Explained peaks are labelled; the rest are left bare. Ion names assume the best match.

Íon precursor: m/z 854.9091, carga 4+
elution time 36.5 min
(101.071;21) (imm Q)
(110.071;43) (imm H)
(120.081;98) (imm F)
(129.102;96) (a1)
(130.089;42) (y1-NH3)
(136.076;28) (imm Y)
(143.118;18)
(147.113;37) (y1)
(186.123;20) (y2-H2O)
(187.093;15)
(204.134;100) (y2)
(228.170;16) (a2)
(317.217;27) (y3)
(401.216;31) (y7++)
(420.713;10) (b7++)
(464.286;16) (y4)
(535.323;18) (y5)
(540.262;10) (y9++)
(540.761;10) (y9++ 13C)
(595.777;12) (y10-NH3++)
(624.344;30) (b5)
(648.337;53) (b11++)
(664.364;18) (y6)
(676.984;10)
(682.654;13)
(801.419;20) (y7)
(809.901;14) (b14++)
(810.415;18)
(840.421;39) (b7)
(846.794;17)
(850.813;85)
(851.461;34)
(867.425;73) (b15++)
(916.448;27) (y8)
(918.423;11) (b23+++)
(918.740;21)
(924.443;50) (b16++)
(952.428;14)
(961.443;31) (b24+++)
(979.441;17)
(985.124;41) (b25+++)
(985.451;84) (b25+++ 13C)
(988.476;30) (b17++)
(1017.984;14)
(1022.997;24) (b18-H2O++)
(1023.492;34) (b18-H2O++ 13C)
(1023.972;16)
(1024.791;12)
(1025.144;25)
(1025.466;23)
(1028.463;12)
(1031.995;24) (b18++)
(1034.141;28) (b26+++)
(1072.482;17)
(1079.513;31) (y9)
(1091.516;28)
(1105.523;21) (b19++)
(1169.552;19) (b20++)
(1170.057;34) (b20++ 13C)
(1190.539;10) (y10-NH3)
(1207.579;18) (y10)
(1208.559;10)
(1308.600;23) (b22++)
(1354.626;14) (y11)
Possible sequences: {"[Carbamidomethyl]-VVRPDSELGERPPEDNQSFQYDHEAFLGK": "about even", "VVRPD[Carbamidomethyl]SELGERPPEDNQSFQYDHEAFLGK": "less likely"}
The peaks do not settle the modification site.
Precursor neutral mass: 3415.607 Da

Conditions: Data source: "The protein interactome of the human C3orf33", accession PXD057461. Material from Homo sapiens was analysed. Experimental condition: strain: U2OS; material: cells; genotype: stable expression of 3xFlag-tagged C3orf33; treatment: anti-Flag affinity purification; medium: DMEM high glucose with 10% FBS; extract: anti-Flag bead eluate (3xFlag peptide competition). Proteolytic enzyme: trypsin. The mass spectrometer was Q Exactive.